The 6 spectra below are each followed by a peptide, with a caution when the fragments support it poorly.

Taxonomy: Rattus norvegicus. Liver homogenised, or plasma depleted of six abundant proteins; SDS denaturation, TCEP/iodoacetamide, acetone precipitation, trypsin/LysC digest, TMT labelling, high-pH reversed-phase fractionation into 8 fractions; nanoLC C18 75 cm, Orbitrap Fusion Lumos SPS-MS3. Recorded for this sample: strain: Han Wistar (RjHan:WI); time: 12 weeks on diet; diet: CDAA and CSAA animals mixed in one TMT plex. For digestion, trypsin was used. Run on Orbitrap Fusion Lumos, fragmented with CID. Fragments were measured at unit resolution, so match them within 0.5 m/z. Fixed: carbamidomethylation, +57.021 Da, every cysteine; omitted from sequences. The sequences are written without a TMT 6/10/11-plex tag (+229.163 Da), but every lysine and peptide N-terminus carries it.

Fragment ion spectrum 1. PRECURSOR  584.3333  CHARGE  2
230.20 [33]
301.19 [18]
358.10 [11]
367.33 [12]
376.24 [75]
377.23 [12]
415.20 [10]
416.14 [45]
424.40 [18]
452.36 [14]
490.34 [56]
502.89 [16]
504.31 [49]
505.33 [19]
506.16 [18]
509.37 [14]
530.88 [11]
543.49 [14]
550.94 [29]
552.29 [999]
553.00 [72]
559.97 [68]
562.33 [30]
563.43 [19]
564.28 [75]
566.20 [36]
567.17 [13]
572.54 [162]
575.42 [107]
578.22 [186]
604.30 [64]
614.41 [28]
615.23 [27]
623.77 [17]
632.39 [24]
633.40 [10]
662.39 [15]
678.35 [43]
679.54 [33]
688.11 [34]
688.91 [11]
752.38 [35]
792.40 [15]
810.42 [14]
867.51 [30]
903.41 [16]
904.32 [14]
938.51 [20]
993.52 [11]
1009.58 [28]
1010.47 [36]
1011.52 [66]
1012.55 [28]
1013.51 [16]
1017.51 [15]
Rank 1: ATSDTSK, unlikely or ADSSTTK, unlikely
More than one sequence is compatible with the scan.
What each peak is (first sequence):
230.20 [33] [unassigned]
301.19 [18] [unassigned]
358.10 [11] [unassigned]
367.33 [12] [unassigned]
376.24 [75] [y1]
377.23 [12] [y1 13C]
415.20 [10] [unassigned]
416.14 [45] [unassigned]
424.40 [18] [unassigned]
452.36 [14] [unassigned]
490.34 [56] [unassigned]
502.89 [16] [unassigned]
504.31 [49] [unassigned]
505.33 [19] [unassigned]
506.16 [18] [unassigned]
509.37 [14] [unassigned]
530.88 [11] [unassigned]
543.49 [14] [unassigned]
550.94 [29] [unassigned]
552.29 [999] [unassigned]
553.00 [72] [unassigned]
559.97 [68] [unassigned]
562.33 [30] [unassigned]
563.43 [19] [unassigned]
564.28 [75] [y3]
566.20 [36] [unassigned]
567.17 [13] [unassigned]
572.54 [162] [unassigned]
575.42 [107] [precursor-H2O 2+]
578.22 [186] [unassigned]
604.30 [64] [b4]
614.41 [28] [unassigned]
615.23 [27] [unassigned]
623.77 [17] [unassigned]
632.39 [24] [unassigned]
633.40 [10] [unassigned]
662.39 [15] [unassigned]
678.35 [43] [unassigned]
679.54 [33] [unassigned]
688.11 [34] [unassigned]
688.91 [11] [unassigned]
752.38 [35] [unassigned]
792.40 [15] [unassigned]
810.42 [14] [unassigned]
867.51 [30] [y6]
903.41 [16] [unassigned]
904.32 [14] [unassigned]
938.51 [20] [unassigned]
993.52 [11] [unassigned]
1009.58 [28] [unassigned]
1010.47 [36] [unassigned]
1011.52 [66] [unassigned]
1012.55 [28] [unassigned]
1013.51 [16] [unassigned]
1017.51 [15] [unassigned]

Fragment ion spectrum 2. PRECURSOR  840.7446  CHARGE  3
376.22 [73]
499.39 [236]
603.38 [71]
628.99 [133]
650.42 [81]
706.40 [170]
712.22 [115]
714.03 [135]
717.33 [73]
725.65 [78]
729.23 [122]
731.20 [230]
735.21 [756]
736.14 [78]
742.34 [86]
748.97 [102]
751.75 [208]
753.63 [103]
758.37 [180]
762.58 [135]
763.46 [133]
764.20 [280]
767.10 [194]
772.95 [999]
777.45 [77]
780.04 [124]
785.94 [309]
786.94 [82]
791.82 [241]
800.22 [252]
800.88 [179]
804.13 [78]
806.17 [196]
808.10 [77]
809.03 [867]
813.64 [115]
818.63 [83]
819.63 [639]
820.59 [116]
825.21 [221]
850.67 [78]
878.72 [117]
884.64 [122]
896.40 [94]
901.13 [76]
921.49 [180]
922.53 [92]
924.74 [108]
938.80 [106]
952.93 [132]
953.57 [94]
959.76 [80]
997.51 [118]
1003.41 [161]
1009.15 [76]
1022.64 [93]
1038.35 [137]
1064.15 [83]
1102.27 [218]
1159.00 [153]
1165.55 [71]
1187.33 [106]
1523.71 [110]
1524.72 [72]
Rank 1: GILHAEM[Oxidation]PCSEEPAHGLQLW, confident
Modified residues: oxidation on M7
Intensity explained: 37%
Bond coverage: 10 of 19
Source protein: Pirin (Pir, Q5M827)
Organism: Rattus norvegicus
What each peak is:
376.22 [73] [unassigned]
499.39 [236] [b7 2+]
603.38 [71] [unassigned]
628.99 [133] [unassigned]
650.42 [81] [b4]
706.40 [170] [unassigned]
712.22 [115] [unassigned]
714.03 [135] [y12 2+]
717.33 [73] [unassigned]
725.65 [78] [unassigned]
729.23 [122] [unassigned]
731.20 [230] [unassigned]
735.21 [756] [b18 3+ or y6-H2O]
736.14 [78] [unassigned]
742.34 [86] [unassigned]
748.97 [102] [unassigned]
751.75 [208] [unassigned]
753.63 [103] [y6 or y13-H2O 2+]
758.37 [180] [unassigned]
762.58 [135] [y13 2+]
763.46 [133] [unassigned]
764.20 [280] [unassigned]
767.10 [194] [unassigned]
772.95 [999] [b19 3+]
777.45 [77] [unassigned]
780.04 [124] [unassigned]
785.94 [309] [unassigned]
786.94 [82] [unassigned]
791.82 [241] [unassigned]
800.22 [252] [b12 2+]
800.88 [179] [unassigned]
804.13 [78] [unassigned]
806.17 [196] [unassigned]
808.10 [77] [unassigned]
809.03 [867] [unassigned]
813.64 [115] [unassigned]
818.63 [83] [unassigned]
819.63 [639] [unassigned]
820.59 [116] [unassigned]
825.21 [221] [unassigned]
850.67 [78] [b6]
878.72 [117] [unassigned]
884.64 [122] [b14 2+]
896.40 [94] [unassigned]
901.13 [76] [unassigned]
921.49 [180] [y8]
922.53 [92] [y8 13C]
924.74 [108] [unassigned]
938.80 [106] [unassigned]
952.93 [132] [b15 2+]
953.57 [94] [unassigned]
959.76 [80] [unassigned]
997.51 [118] [b7]
1003.41 [161] [unassigned]
1009.15 [76] [unassigned]
1022.64 [93] [unassigned]
1038.35 [137] [b17 2+]
1064.15 [83] [unassigned]
1102.27 [218] [b18 2+]
1159.00 [153] [b19 2+]
1165.55 [71] [unassigned]
1187.33 [106] [unassigned]
1523.71 [110] [y13]
1524.72 [72] [y13 13C]

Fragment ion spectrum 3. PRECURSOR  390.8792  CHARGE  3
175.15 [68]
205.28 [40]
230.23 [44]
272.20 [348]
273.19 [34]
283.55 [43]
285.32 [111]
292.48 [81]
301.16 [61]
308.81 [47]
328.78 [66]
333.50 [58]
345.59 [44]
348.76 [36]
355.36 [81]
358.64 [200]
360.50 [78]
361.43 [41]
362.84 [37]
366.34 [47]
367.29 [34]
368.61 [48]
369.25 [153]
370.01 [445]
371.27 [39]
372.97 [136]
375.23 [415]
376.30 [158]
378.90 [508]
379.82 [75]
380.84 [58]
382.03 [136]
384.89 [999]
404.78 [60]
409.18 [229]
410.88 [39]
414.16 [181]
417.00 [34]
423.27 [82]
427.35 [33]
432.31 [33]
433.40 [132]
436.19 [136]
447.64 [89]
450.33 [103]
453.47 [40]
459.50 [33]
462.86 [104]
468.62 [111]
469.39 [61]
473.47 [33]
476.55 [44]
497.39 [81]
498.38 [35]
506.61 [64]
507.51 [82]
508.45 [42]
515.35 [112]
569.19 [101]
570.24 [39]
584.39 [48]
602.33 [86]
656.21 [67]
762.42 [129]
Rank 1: ALTSCHPR, confident
Modified residues: only the fixed ones
Intensity explained: 48%
Bond coverage: 7 of 7
What each peak is:
175.15 [68] [y1]
205.28 [40] [unassigned]
230.23 [44] [unassigned]
272.20 [348] [y2]
273.19 [34] [unassigned]
283.55 [43] [unassigned]
285.32 [111] [y4 2+]
292.48 [81] [unassigned]
301.16 [61] [b1]
308.81 [47] [unassigned]
328.78 [66] [y5 2+]
333.50 [58] [unassigned]
345.59 [44] [unassigned]
348.76 [36] [unassigned]
355.36 [81] [unassigned]
358.64 [200] [unassigned]
360.50 [78] [unassigned]
361.43 [41] [unassigned]
362.84 [37] [unassigned]
366.34 [47] [unassigned]
367.29 [34] [unassigned]
368.61 [48] [unassigned]
369.25 [153] [unassigned]
370.01 [445] [unassigned]
371.27 [39] [unassigned]
372.97 [136] [unassigned]
375.23 [415] [unassigned]
376.30 [158] [unassigned]
378.90 [508] [y6 2+]
379.82 [75] [unassigned]
380.84 [58] [unassigned]
382.03 [136] [unassigned]
384.89 [999] [precursor-H2O 3+]
404.78 [60] [unassigned]
409.18 [229] [y3]
410.88 [39] [unassigned]
414.16 [181] [b2]
417.00 [34] [unassigned]
423.27 [82] [unassigned]
427.35 [33] [unassigned]
432.31 [33] [unassigned]
433.40 [132] [unassigned]
436.19 [136] [y7 2+]
447.64 [89] [unassigned]
450.33 [103] [b6 2+]
453.47 [40] [unassigned]
459.50 [33] [unassigned]
462.86 [104] [unassigned]
468.62 [111] [unassigned]
469.39 [61] [unassigned]
473.47 [33] [unassigned]
476.55 [44] [unassigned]
497.39 [81] [b3-H2O]
498.38 [35] [b3-H2O 13C]
506.61 [64] [unassigned]
507.51 [82] [unassigned]
508.45 [42] [unassigned]
515.35 [112] [b3]
569.19 [101] [y4]
570.24 [39] [y4 13C]
584.39 [48] [unassigned]
602.33 [86] [b4]
656.21 [67] [y5]
762.42 [129] [b5]

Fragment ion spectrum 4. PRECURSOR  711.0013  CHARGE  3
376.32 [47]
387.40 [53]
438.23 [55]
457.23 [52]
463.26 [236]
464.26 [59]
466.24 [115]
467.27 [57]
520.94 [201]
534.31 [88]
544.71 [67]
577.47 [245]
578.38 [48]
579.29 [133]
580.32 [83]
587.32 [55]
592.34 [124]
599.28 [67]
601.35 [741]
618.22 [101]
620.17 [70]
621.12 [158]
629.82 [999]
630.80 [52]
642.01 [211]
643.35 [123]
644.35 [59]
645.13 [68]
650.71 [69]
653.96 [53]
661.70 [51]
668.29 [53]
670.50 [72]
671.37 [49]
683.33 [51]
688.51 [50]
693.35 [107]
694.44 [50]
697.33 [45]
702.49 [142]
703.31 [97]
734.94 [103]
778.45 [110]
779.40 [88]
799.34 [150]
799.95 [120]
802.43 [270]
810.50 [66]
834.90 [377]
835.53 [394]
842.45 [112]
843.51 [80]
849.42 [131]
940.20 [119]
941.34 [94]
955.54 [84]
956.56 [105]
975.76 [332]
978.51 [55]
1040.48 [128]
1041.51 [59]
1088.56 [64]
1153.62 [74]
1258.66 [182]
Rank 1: DFCGTMVIEGEEAPIAY, probable
Modified residues: only the fixed ones
Intensity explained: 31%
Bond coverage: 10 of 16
Source protein: Amine oxidase [flavin-containing] B (Maob, P19643)
Organism: Rattus norvegicus
What each peak is:
376.32 [47] [unassigned]
387.40 [53] [unassigned]
438.23 [55] [unassigned]
457.23 [52] [unassigned]
463.26 [236] [y4]
464.26 [59] [unassigned]
466.24 [115] [unassigned]
467.27 [57] [unassigned]
520.94 [201] [b7 2+]
534.31 [88] [y5]
544.71 [67] [unassigned]
577.47 [245] [b8 2+]
578.38 [48] [unassigned]
579.29 [133] [unassigned]
580.32 [83] [unassigned]
587.32 [55] [unassigned]
592.34 [124] [unassigned]
599.28 [67] [unassigned]
601.35 [741] [unassigned]
618.22 [101] [unassigned]
620.17 [70] [unassigned]
621.12 [158] [unassigned]
629.82 [999] [unassigned]
630.80 [52] [unassigned]
642.01 [211] [b9 2+]
643.35 [123] [unassigned]
644.35 [59] [unassigned]
645.13 [68] [unassigned]
650.71 [69] [unassigned]
653.96 [53] [unassigned]
661.70 [51] [unassigned]
668.29 [53] [unassigned]
670.50 [72] [b10 2+]
671.37 [49] [unassigned]
683.33 [51] [unassigned]
688.51 [50] [unassigned]
693.35 [107] [unassigned]
694.44 [50] [unassigned]
697.33 [45] [unassigned]
702.49 [142] [unassigned]
703.31 [97] [unassigned]
734.94 [103] [b11 2+]
778.45 [110] [unassigned]
779.40 [88] [unassigned]
799.34 [150] [b12 2+]
799.95 [120] [unassigned]
802.43 [270] [unassigned]
810.50 [66] [b5]
834.90 [377] [b13 2+]
835.53 [394] [unassigned]
842.45 [112] [unassigned]
843.51 [80] [unassigned]
849.42 [131] [y8]
940.20 [119] [b15 2+]
941.34 [94] [unassigned]
955.54 [84] [unassigned]
956.56 [105] [unassigned]
975.76 [332] [b16 2+]
978.51 [55] [y9]
1040.48 [128] [b7]
1041.51 [59] [b7 13C]
1088.56 [64] [unassigned]
1153.62 [74] [b8]
1258.66 [182] [unassigned]

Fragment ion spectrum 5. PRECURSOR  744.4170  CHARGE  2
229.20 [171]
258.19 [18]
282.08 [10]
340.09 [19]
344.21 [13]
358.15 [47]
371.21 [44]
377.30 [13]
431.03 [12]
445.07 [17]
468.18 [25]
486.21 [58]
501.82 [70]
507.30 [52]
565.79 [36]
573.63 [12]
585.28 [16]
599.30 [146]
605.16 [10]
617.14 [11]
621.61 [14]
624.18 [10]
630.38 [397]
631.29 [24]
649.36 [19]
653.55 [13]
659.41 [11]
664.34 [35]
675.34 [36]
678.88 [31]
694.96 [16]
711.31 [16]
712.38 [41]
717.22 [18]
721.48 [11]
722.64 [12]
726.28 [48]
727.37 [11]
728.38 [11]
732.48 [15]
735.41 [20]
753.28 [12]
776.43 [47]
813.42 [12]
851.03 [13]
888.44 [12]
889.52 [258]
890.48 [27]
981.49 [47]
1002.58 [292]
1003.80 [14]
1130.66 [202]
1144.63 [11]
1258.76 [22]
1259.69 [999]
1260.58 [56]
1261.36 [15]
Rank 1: NYPATIIQEPL, confident
Modified residues: only the fixed ones
Intensity explained: 69%
Bond coverage: 7 of 10
Source protein: Dimethylglycine dehydrogenase, mitochondrial (Dmgdh, Q63342)
Organism: Rattus norvegicus
What each peak is:
229.20 [171] [y2]
258.19 [18] [unassigned]
282.08 [10] [unassigned]
340.09 [19] [unassigned]
344.21 [13] [unassigned]
358.15 [47] [y3]
371.21 [44] [unassigned]
377.30 [13] [unassigned]
431.03 [12] [unassigned]
445.07 [17] [unassigned]
468.18 [25] [y4-H2O]
486.21 [58] [y4]
501.82 [70] [unassigned]
507.30 [52] [b2]
565.79 [36] [unassigned]
573.63 [12] [unassigned]
585.28 [16] [unassigned]
599.30 [146] [y5]
605.16 [10] [unassigned]
617.14 [11] [unassigned]
621.61 [14] [unassigned]
624.18 [10] [unassigned]
630.38 [397] [unassigned]
631.29 [24] [unassigned]
649.36 [19] [unassigned]
653.55 [13] [unassigned]
659.41 [11] [unassigned]
664.34 [35] [unassigned]
675.34 [36] [b4]
678.88 [31] [unassigned]
694.96 [16] [unassigned]
711.31 [16] [unassigned]
712.38 [41] [y6]
717.22 [18] [unassigned]
721.48 [11] [unassigned]
722.64 [12] [unassigned]
726.28 [48] [unassigned]
727.37 [11] [unassigned]
728.38 [11] [unassigned]
732.48 [15] [unassigned]
735.41 [20] [precursor-H2O 2+]
753.28 [12] [unassigned]
776.43 [47] [b5]
813.42 [12] [unassigned]
851.03 [13] [unassigned]
888.44 [12] [unassigned]
889.52 [258] [b6]
890.48 [27] [b6 13C]
981.49 [47] [y9]
1002.58 [292] [b7]
1003.80 [14] [unassigned]
1130.66 [202] [b8]
1144.63 [11] [unassigned]
1258.76 [22] [unassigned]
1259.69 [999] [b9]
1260.58 [56] [b9 13C]
1261.36 [15] [unassigned]

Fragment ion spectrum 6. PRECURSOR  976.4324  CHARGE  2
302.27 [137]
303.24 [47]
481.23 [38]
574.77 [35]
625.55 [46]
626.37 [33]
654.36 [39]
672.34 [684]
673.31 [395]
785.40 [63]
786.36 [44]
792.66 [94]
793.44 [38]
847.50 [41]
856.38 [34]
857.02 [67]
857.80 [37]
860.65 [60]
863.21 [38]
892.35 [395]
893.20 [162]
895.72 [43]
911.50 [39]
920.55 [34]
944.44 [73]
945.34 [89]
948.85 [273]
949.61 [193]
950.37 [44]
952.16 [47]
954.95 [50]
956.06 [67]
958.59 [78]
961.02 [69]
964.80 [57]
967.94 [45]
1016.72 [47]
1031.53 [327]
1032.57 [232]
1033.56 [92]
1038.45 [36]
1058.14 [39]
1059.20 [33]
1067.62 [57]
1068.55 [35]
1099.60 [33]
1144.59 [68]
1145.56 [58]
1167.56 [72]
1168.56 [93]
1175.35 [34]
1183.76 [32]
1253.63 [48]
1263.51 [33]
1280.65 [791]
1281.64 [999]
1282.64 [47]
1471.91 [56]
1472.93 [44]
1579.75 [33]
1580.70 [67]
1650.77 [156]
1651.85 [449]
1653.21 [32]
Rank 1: TMDEM[Oxidation]GQEIPSDAPW, likely or TM[Oxidation]DEMGQEIPSDAPW, unlikely
Too few site-determining ions to place the modification firmly.
Source protein: Amine oxidase [flavin-containing] B (Maob, P19643)
Organism: Rattus norvegicus
What each peak is (first sequence):
302.27 [137] [y2]
303.24 [47] [unassigned]
481.23 [38] [unassigned]
574.77 [35] [unassigned]
625.55 [46] [unassigned]
626.37 [33] [unassigned]
654.36 [39] [y6-H2O]
672.34 [684] [y6]
673.31 [395] [y6 13C]
785.40 [63] [y7]
786.36 [44] [unassigned]
792.66 [94] [unassigned]
793.44 [38] [unassigned]
847.50 [41] [unassigned]
856.38 [34] [unassigned]
857.02 [67] [unassigned]
857.80 [37] [unassigned]
860.65 [60] [unassigned]
863.21 [38] [unassigned]
892.35 [395] [b6-H2O]
893.20 [162] [b6-H2O 13C]
895.72 [43] [unassigned]
911.50 [39] [unassigned]
920.55 [34] [unassigned]
944.44 [73] [unassigned]
945.34 [89] [unassigned]
948.85 [273] [unassigned]
949.61 [193] [unassigned]
950.37 [44] [unassigned]
952.16 [47] [unassigned]
954.95 [50] [unassigned]
956.06 [67] [unassigned]
958.59 [78] [unassigned]
961.02 [69] [unassigned]
964.80 [57] [unassigned]
967.94 [45] [unassigned]
1016.72 [47] [unassigned]
1031.53 [327] [unassigned]
1032.57 [232] [unassigned]
1033.56 [92] [unassigned]
1038.45 [36] [b7]
1058.14 [39] [unassigned]
1059.20 [33] [unassigned]
1067.62 [57] [unassigned]
1068.55 [35] [unassigned]
1099.60 [33] [y10]
1144.59 [68] [unassigned]
1145.56 [58] [unassigned]
1167.56 [72] [b8]
1168.56 [93] [unassigned]
1175.35 [34] [unassigned]
1183.76 [32] [unassigned]
1253.63 [48] [unassigned]
1263.51 [33] [b9-NH3]
1280.65 [791] [b9]
1281.64 [999] [unassigned]
1282.64 [47] [unassigned]
1471.91 [56] [unassigned]
1472.93 [44] [unassigned]
1579.75 [33] [b12]
1580.70 [67] [unassigned]
1650.77 [156] [b13]
1651.85 [449] [unassigned]
1653.21 [32] [unassigned]